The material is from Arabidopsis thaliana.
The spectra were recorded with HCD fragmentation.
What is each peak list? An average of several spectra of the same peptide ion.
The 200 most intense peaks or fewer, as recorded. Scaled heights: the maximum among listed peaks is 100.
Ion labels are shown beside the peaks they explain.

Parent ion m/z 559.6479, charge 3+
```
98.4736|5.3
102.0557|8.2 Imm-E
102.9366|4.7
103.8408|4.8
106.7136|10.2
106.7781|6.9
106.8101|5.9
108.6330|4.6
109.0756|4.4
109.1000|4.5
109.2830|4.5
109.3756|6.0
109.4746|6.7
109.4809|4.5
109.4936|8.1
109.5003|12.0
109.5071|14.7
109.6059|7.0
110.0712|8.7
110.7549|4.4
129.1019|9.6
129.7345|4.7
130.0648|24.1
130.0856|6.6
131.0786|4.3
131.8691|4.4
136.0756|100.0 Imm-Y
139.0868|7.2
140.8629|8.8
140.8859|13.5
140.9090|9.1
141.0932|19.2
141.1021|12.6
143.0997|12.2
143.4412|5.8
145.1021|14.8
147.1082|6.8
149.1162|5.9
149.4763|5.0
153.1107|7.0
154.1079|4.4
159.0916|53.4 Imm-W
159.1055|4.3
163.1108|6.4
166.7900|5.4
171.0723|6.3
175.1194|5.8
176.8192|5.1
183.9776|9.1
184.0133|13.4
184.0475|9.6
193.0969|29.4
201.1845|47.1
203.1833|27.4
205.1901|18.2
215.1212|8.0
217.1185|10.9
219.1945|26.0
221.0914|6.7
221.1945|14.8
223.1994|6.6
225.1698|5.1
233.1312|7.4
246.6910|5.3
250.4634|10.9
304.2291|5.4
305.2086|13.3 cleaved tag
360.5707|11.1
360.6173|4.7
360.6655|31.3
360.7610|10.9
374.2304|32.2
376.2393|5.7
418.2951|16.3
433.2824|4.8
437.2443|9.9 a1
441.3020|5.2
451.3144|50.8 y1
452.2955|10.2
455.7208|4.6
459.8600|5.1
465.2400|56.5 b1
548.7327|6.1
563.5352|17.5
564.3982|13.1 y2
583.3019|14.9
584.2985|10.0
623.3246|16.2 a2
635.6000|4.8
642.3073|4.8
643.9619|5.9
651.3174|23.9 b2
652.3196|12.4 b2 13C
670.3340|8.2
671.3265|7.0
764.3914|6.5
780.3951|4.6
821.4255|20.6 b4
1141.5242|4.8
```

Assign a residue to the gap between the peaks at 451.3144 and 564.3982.
The separation is 113.0838, consistent with leucine or isoleucine (L/I) at residue mass 113.0841.

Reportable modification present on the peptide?
Yes, modified as follows: an iTRAQ 8-plex tag on the N-terminus, carbamidomethylation on C1 and an iTRAQ 8-plex tag on K8.

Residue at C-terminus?
Lysine [K].

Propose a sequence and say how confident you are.
[+304.2054]-C[+57.0215]WLGYELK[+304.2054]
Posterior probability: 99%

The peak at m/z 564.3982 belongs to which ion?
The identity of the m/z 564.3982 peak is y2: the last 2 residues (LK), charge 1+.